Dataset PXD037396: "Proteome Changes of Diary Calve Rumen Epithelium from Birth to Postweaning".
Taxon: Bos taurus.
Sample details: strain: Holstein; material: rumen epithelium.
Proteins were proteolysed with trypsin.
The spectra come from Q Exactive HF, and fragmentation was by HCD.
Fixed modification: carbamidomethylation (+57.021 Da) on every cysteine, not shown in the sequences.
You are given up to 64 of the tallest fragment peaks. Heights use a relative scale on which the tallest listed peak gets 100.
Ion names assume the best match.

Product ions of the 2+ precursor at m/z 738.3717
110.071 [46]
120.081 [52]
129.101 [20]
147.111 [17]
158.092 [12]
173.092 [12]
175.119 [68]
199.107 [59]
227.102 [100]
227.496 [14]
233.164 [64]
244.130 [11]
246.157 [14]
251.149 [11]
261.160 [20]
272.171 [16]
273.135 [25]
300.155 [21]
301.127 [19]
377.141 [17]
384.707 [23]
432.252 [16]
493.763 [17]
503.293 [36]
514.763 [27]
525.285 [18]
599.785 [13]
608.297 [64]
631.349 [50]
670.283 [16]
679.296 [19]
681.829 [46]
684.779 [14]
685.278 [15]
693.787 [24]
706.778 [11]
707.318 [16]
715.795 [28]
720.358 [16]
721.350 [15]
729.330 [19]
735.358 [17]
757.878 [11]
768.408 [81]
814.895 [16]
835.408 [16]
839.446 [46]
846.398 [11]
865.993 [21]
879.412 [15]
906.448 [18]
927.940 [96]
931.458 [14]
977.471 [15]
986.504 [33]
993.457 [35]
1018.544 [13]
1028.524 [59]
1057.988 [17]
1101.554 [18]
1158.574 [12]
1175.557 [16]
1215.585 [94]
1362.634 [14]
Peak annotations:
H immonium: 110.071
F immonium: 120.081
y1-NH3: 158.092
y1: 175.119
a2: 233.164
y2: 246.157
b2: 261.160
y7++: 384.707
y4: 432.252
y9++: 493.763
y5: 503.293
y12-NH3++: 599.785
y12++: 608.297
y6: 631.349
y13++: 681.829
y7: 768.408
y8: 839.446
y9: 986.504
y10: 1101.554
y11: 1158.574
y12: 1215.585
y13: 1362.634
Top candidate: LFGGDFAHQASVAR (confident)
Modifications: none
Elemental formula: C66H98N20O19
Error: -1.9 ppm
Cleavages seen: 12 of 13
Source protein: Tripeptidyl-peptidase 1 (TPP1, Q0V8B6)
Measured neutral mass: 1474.729 Da
Stretches of unproven order: S11-V12